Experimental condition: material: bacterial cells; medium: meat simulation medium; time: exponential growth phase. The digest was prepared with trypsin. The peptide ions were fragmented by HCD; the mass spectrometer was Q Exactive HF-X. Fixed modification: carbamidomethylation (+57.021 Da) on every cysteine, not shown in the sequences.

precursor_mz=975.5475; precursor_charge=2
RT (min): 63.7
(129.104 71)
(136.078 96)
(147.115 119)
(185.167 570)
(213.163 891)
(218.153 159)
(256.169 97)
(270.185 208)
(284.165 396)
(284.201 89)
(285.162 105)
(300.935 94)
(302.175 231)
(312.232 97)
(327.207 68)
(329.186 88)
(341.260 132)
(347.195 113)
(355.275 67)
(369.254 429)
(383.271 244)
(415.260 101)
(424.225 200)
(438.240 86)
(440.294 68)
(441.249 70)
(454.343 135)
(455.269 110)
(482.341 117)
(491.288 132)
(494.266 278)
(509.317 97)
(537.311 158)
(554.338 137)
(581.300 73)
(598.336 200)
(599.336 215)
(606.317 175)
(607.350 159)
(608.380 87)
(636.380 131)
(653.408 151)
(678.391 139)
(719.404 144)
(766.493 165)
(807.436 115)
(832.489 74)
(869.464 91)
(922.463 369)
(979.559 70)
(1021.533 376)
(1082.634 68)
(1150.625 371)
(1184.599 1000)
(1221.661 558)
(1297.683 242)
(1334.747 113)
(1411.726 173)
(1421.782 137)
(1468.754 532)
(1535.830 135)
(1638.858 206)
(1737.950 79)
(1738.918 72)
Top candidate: IVVGLGNIYVDEALFEAK [99%]
Mods: none | Formula: C91H144N20O27 | Error: +15.1 ppm | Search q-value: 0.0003 | Protein match: Formamidopyrimidine-DNA glycosylase (mutM, A0AAW9K5T7) | Location: 168-185 | Protein's organism: Carnobacterium maltaromaticum | Residues whose order the peaks leave open: I1-V2
Matched peaks:
y1	147.115
y2	218.153
y3	347.195
y4	494.266
y5	607.350
y6	678.391
y7	807.436
y8	922.463
y9	1021.533
y10	1184.599
y11	1297.683
y12	1411.726
y13	1468.754
y15	1638.858
y16^2+	869.464
b2	213.163
b3	312.232
b4	369.254
b5	482.341
b7	653.408
b8	766.493
y1-H2O	129.104
y3-H2O	329.186
b7-NH3	636.380
a2	185.167
a4	341.260
a5	454.343
internal VVG	256.169
internal VGL	270.185
internal LGN	285.162
internal VGLG	327.207
Imm-Y	136.078